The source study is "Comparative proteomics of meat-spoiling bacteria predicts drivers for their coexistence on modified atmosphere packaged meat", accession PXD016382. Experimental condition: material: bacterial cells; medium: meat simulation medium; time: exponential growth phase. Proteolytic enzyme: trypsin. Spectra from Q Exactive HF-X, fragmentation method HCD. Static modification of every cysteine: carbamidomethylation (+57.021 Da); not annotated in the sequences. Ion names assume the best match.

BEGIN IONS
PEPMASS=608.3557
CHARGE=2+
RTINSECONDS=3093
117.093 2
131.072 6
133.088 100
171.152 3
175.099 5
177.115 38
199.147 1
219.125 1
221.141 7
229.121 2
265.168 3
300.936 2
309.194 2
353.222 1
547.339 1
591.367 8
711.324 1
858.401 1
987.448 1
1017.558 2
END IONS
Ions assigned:
171.152,a2
199.147,b2
1017.558,y9
First choice: VVDLDLETIAK (60%) or another sequence or form (40%)